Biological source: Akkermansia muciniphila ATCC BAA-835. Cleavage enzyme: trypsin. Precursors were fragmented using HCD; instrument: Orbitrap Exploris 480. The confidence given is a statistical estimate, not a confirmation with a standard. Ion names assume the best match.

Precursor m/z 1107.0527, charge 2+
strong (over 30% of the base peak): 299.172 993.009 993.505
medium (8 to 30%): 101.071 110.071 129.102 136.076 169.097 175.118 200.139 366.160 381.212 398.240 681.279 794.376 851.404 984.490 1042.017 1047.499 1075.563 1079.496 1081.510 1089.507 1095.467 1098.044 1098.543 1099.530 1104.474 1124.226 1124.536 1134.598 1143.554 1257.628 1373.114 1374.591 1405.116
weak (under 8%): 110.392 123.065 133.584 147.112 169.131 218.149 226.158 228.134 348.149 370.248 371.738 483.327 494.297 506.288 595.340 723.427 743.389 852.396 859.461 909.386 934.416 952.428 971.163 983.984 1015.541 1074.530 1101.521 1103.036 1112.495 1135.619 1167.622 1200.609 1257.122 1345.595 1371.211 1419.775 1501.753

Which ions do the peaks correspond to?
y1 at 147.11; y2 at 218.15; y3 at 381.21; y4 at 494.30; y5 at 595.34; y6 at 723.43; y9 at 1134.60; y12 at 1419.78; y17++ at 993.01; b3 at 366.16; b6 at 681.28; b8 at 909.39; b10 at 1079.50; y1-H2O at 129.10; y2-H2O at 200.14; y17-H2O++ at 983.98; y17-NH3++ at 984.49; b3-H2O at 348.15; b15-H2O++ at 851.40; parent-H2O++ at 1098.04; parent-NH3++ at 1098.54; Imm-H at 110.07; Imm-Y at 136.08; y17++ M+1 at 993.51

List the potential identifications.
MPHGEELDAVTFYKTLYAK
Confidence in the match: secure, 99%

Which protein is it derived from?
FeS assembly ATPase SufC (Amuc_0487, B2UNV5), residues 108 to 126.

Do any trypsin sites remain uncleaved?
The enzyme failed to cut after K14, giving a count of 1.